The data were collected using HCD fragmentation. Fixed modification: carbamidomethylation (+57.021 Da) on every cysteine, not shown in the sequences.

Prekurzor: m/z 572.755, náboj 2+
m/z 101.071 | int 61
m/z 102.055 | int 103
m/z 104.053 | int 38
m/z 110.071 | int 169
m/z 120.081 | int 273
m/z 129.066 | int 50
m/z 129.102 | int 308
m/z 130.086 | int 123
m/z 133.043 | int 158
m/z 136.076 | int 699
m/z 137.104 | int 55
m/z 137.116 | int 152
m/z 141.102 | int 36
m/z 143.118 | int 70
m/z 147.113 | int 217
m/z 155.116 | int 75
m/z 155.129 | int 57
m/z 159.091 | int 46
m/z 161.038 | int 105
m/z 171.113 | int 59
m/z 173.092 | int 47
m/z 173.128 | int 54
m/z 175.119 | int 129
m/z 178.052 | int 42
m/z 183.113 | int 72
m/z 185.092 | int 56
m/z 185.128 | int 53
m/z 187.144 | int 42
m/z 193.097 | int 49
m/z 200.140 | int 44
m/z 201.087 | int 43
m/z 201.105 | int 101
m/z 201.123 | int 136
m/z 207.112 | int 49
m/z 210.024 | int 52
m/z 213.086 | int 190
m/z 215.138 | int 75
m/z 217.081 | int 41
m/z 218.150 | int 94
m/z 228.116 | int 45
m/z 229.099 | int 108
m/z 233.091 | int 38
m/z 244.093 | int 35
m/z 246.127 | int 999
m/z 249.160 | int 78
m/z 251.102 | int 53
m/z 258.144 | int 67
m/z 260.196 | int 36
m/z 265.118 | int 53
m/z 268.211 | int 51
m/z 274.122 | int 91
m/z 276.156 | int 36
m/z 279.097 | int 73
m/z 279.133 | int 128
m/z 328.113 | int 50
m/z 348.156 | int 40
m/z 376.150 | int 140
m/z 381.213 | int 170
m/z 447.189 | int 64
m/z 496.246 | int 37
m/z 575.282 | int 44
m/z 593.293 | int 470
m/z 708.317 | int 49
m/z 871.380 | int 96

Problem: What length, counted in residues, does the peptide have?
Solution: The peptide has 9 residues.

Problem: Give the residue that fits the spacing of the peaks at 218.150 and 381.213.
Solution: Measured gap 163.063 versus residue mass 163.063: a match to tyrosine (Y).

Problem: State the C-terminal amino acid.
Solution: Lysine, symbol K.

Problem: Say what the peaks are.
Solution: 129.10 -> y1-H2O, 130.09 -> y1-NH3, 133.04 -> a1, 136.08 -> imm Y, 147.11 -> y1, 185.09 -> int(DP-CO), 200.14 -> y2-H2O, 201.12 -> y2-NH3, 213.09 -> int(DP), 218.15 -> y2, 246.13 -> a2, 251.10 -> int(YD-CO), 274.12 -> b2, 279.10 -> int(YD), 328.11 -> int(DPD), 376.15 -> int(YDP), 381.21 -> y3, 447.19 -> int(PDYA), 575.28 -> y5-H2O, 593.29 -> y5, 708.32 -> y6, 871.38 -> y7

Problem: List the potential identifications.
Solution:
1) CIYDPDYAK (0.99)